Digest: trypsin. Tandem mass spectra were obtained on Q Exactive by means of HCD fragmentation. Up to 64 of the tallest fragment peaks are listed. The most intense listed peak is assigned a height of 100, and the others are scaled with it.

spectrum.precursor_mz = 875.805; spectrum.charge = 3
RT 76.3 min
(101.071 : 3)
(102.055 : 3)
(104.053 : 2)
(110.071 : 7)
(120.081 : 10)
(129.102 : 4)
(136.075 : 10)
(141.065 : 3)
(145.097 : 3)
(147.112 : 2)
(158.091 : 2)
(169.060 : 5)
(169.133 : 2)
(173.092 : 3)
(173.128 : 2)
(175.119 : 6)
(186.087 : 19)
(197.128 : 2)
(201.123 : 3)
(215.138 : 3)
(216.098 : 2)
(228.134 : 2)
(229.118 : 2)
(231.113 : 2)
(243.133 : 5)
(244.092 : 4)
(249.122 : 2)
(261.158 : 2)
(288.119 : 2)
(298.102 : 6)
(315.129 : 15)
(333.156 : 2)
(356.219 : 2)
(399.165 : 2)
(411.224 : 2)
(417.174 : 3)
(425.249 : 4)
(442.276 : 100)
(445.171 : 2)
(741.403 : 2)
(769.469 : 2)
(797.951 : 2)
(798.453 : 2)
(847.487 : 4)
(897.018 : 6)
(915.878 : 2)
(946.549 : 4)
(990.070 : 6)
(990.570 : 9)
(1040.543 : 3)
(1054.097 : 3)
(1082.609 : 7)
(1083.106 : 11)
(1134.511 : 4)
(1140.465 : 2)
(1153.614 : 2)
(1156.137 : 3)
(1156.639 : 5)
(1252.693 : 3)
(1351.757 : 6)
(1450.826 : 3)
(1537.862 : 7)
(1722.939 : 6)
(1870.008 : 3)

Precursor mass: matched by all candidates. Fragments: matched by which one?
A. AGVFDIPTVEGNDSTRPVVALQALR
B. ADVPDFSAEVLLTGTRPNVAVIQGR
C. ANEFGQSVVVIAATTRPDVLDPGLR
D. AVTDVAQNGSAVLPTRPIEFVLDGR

Answer: C, ANEFGQSVVVIAATTRPDVLDPGLR. Matches among the b and y ions: 2 for A, 1 for B, 13 for C and 1 for D.

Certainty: almost certain
Fragment ions:
y1 +R: 175.119
y4 +PGL: 442.276
y14++: 741.403
y15++ +I: 797.951
y16++ +V: 847.487
y17++ +V: 897.018
y18++ +V: 946.549
y19++ +S: 990.070
y20++ +Q: 1054.097
y21++ +G: 1082.609
y22++ +F: 1156.137
b2 +AN: 186.087
b3 +E: 315.129
y4-NH3: 425.249
b2-NH3: 169.060
b3-NH3: 298.102
b4-NH3: 445.171
a2: 158.091
int. AT-CO: 145.097
int. AT: 173.092
int. LD-CO: 201.123
int. QS: 216.098
int. LD: 229.118
int. NE: 244.092
int. FGQ: 333.156
imm(Q): 101.071
imm(E): 102.055
imm(F): 120.081
y15++ isotope: 798.453
y19++ isotope: 990.570
y21++ isotope: 1083.106
y22++ isotope: 1156.639